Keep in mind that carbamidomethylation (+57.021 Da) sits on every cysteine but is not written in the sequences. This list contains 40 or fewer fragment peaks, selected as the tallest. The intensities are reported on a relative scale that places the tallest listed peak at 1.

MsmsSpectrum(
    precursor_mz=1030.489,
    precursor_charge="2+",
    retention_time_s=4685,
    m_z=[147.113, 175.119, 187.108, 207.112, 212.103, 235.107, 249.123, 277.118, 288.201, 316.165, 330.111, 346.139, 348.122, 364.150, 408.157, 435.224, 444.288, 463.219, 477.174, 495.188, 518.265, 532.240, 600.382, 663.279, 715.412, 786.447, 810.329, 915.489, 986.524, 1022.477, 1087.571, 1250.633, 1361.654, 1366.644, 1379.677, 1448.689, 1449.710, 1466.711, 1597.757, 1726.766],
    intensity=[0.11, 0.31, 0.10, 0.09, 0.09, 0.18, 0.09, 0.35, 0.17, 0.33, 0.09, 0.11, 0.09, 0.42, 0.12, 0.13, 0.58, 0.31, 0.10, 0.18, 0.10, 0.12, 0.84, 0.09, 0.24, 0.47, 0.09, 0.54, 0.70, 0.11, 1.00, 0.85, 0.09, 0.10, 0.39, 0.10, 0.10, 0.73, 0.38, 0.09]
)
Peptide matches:
1. VSFEMSEYTAEADGVGVLR (99%)
PTMs: none
Monoisotopic mass: 2058.9568 Da
Bonds covered: 14 of 18
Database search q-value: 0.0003
Peak annotations: 175.119 is y1; 288.201 is y2; 444.288 is y4; 600.382 is y6; 715.412 is y7; 786.447 is y8; 915.489 is y9; 986.524 is y10; 1087.571 is y11; 1250.633 is y12; 1379.677 is y13; 1466.711 is y14; 1597.757 is y15; 187.108 is b2; 463.219 is b4; 810.329 is b7; 1361.654 is y13-H2O; 1448.689 is y14-H2O; 316.165 is b3-H2O; 663.279 is b6-H2O; 435.224 is a4; 207.112 is int SF-CO; 235.107 is int SF; 249.123 is int FE-CO; 277.118 is int FE; 330.111 is int EMS-H2O; 346.139 is int SFE-H2O; 348.122 is int EMS; 364.150 is int SFE; 408.157 is int FEM; 495.188 is int SFEM

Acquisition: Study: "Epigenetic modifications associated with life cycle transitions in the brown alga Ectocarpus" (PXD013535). Organism(s): Ectocarpus siliculosus. Sample details: strain: Ec32; material: histones from isolated nuclei; extract: acid-extracted histones, SDS-PAGE gel band, protease digest. Proteolytic enzyme: trypsin. Measured on Q Exactive HF-X (HCD).